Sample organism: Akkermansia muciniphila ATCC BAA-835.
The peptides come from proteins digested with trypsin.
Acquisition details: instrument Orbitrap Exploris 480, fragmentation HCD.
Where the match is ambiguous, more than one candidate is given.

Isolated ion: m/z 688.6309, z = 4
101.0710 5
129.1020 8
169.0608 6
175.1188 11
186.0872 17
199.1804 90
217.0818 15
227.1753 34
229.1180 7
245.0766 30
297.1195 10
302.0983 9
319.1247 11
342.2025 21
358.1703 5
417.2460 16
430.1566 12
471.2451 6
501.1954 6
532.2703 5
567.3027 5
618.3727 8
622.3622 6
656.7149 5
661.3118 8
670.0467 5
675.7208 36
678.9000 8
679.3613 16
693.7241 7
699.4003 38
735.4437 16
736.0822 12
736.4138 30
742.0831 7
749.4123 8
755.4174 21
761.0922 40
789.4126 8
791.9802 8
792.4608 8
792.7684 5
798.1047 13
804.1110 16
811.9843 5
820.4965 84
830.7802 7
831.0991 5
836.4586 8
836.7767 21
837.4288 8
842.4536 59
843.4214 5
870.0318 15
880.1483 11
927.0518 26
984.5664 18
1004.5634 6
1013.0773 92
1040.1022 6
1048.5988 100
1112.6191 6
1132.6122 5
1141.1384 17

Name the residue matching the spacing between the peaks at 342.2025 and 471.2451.
Observed 129.0426, residue mass 129.0426, matched to glutamate (E).

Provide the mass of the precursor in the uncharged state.
That works out to 2750.494 Da: (m/z − 1.00728) × 4.

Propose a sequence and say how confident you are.
LLDEGQAGDNVGLLLRGLKKEDIER (99%)

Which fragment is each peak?
1048.5988 y19(2+)
1013.0773 y18(2+)
199.1804 a2
820.4965 y14(2+)
842.4536 y23(3+)
761.0922 y21(3+)
699.4003 y19(3+)
675.7208 y18(3+)
227.1753 b2
245.0766 DE internal
927.0518 y16(2+)
342.2025 b3
984.5664 y17(2+)
1141.1384 y21(2+)
186.0872 GQ internal
735.4437 y12(2+)
804.1110 y22(3+)
417.2460 y3
870.0318 y15(2+)
217.0818 DE-CO internal
430.1566 DEGQ internal
880.1483 y24(3+)
175.1188 y1
302.0983 DEG internal
618.3727 y16(3+)
789.4126 y6
791.9802 y13(2+)
661.3118 y5
678.9000 y11(2+)
229.1180 LD internal
742.0831 y20(3+)
1004.5634 y18-NH3(2+)
622.3622 y10(2+)
471.2451 b4
1112.6191 y20(2+)
1132.6122 y21-NH3(2+)
656.7149 y17(3+)
101.0710 imm. Q
811.9843 y14-NH3(2+)
532.2703 y4